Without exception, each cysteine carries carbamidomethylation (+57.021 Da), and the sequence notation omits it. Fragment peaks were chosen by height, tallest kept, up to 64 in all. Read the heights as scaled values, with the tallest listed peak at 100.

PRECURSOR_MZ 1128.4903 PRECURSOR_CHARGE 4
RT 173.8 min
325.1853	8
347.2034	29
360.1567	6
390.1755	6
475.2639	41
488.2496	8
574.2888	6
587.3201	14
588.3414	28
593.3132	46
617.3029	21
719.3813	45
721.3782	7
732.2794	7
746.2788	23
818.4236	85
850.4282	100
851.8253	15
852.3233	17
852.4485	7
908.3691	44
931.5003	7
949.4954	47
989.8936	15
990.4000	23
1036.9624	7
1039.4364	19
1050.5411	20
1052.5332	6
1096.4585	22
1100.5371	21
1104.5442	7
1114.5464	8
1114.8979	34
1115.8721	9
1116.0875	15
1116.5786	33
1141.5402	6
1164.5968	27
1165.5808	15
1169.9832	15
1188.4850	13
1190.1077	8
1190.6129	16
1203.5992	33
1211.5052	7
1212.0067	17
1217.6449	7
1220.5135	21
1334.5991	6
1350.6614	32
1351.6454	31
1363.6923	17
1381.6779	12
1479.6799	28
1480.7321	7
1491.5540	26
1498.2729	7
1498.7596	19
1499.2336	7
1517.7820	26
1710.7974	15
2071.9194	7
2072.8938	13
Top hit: M[Oxidation]ACGGHGYSHCSGLPNIYVNFTPSCTFEGENTVMMLQTAR
Estimated probability: 0.90
PTMs: oxidation on M1
From protein: Peroxisomal acyl-coenzyme A oxidase 1 (ACOX1, Q15067)
Order not fixed by the main ion series: M1-L14, P15-N16, P23-F27, G29-E30, T38-R40
Ion assignments: y7 (850.4282), y8 (949.4954), y6 (719.3813), b17^2 (908.3691), y4 (475.2639), y12 (1350.6614), y3 (347.2034), y5 (588.3414), y13 (1479.6799), y10 (1164.5968), b14 (1491.5540), b14^2 (746.2788), b18^2 iso1 (990.4000), b20^2 (1096.4585), b22^2 (1220.5135), y9 (1050.5411), b19^2 (1039.4364), b16^2 iso1 (852.3233), b22-NH3^2 (1212.0067), b18^2 (989.8936), b21^2 (1169.9832), b16^2 (851.8253), y15-NH3 (1710.7974), internal PNIYV (587.3201), internal PNIY (488.2496), internal LPN (325.1853), y18 (2071.9194), b22-H2O^2 (1211.5052), y10-NH3^2 (574.2888)

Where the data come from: The sample was prepared from Homo sapiens. Digested with trypsin. Fragmentation technique: HCD.